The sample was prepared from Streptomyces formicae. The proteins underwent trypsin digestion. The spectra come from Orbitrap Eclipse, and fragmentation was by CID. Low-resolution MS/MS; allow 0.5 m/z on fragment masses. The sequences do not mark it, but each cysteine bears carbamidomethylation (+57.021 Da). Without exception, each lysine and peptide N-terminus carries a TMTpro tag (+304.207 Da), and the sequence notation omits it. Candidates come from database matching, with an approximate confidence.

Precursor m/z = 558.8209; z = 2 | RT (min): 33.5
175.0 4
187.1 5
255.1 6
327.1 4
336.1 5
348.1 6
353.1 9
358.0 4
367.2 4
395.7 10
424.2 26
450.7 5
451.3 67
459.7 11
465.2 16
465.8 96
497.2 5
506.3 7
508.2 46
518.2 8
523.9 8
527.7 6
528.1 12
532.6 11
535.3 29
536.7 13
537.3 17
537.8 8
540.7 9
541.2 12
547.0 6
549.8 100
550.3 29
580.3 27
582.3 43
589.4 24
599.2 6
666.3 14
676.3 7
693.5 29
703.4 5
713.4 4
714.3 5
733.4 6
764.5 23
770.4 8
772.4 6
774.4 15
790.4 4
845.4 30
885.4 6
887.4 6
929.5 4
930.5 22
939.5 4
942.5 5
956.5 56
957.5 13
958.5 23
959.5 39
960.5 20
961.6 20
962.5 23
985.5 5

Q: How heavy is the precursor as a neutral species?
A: With 1.00728 as the proton mass, (m/z − 1.00728) × 2 = 1115.627 Da.

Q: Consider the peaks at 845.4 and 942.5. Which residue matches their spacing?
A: The distance between the peaks is 97.1, which fits the residue mass of proline (P), 97.1.

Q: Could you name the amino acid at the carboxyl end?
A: R, that is, arginine.

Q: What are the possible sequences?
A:
* TEPAAAPR - very strong

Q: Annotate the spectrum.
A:
precursor-H2O++ 549.8
y(6) 582.3
b(6) 845.4
y(7)-H2O 693.5
b(2) 535.3
b(5) 774.4
y(2)-NH3 255.1
b(7) 942.5
b(4) 703.4
y(1) 175.0

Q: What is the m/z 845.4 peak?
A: The peak at m/z 845.4 is b(6): the first 6 residues (TEPAAA), charge 1+.

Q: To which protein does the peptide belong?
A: histidine kinase (KY5_8075c, A0A291QNJ8), residues 377 to 384.

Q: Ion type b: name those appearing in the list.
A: b2, b4, b5, b6 and b7.